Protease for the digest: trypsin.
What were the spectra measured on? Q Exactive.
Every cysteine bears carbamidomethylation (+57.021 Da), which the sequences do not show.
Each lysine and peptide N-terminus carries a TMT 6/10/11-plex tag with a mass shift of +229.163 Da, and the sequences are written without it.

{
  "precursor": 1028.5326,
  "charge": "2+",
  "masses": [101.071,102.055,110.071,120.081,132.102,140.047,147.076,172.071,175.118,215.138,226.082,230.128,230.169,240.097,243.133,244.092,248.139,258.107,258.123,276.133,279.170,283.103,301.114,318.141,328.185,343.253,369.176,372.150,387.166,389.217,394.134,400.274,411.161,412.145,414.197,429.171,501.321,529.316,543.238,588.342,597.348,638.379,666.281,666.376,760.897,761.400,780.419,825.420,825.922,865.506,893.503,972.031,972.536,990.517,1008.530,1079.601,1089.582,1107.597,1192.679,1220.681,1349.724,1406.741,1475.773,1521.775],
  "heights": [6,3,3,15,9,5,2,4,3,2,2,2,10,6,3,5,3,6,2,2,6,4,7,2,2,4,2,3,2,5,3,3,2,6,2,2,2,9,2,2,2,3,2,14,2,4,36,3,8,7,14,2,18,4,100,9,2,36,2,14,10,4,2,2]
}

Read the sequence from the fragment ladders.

At charge 2+, a precursor m/z of 1028.5326 gives a neutral mass of 2055.051 Da.

b ladder from the N-terminus, baseline proton = 1.007:
b1 343.253: +342.246 = L/I with the terminal +229.16
b2 400.274: +57.021 = G
b3 529.316: +129.042 = E
b4 666.376: +137.060 = H
b5 780.419: +114.043 = N
b6 893.503: +113.084 = L/I
b7 1008.530: +115.027 = D
b8 1107.597: +99.067 = V
b9 1220.681: +113.084 = L/I
b10 1349.724: +129.043 = E
b11 1406.741: +57.017 = G
Delta (MH+ - H2O - last b): 631.31 = a gap that this step does not resolve

The steps fix LGEHNLDVLEG<631.31>, where a mass stands for residues that they leave open. L is written for L/I.

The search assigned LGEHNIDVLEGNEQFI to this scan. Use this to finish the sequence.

631.31 Da is NEQFI, whose residues add up to 631.297.
Its calculated mass is 2055.048 Da, and the precursor gives 2055.051.

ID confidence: 0.99
Peak annotations: [(101.071, "immonium Q"), (102.055, "immonium E"), (110.071, "immonium H"), (120.081, "immonium F"), (132.102, "y1"), (172.071, "GN internal"), (215.138, "LE-CO internal"), (226.082, "NE-H2O internal"), (230.169, "tag ion"), (240.097, "EQ-H2O internal"), (243.133, "LE internal"), (244.092, "NE internal"), (248.139, "QF-CO internal"), (258.107, "EQ internal"), (276.133, "QF internal"), (279.170, "y2"), (283.103, "EGN-H2O internal"), (301.114, "EGN internal"), (328.185, "IDV internal"), (343.253, "b1"), (372.150, "NEQ internal"), (389.217, "y3-H2O"), (400.274, "b2"), (414.197, "LEGN internal"), (429.171, "GNEQ internal"), (501.321, "a3"), (529.316, "b3"), (638.379, "a4"), (666.376, "b4"), (760.897, "b12 2+"), (780.419, "b5"), (825.420, "b13 2+"), (865.506, "a6"), (893.503, "b6"), (990.517, "b7-H2O"), (1008.530, "b7"), (1079.601, "a8"), (1089.582, "b8-H2O"), (1107.597, "b8"), (1192.679, "a9"), (1220.681, "b9"), (1349.724, "b10"), (1406.741, "b11")]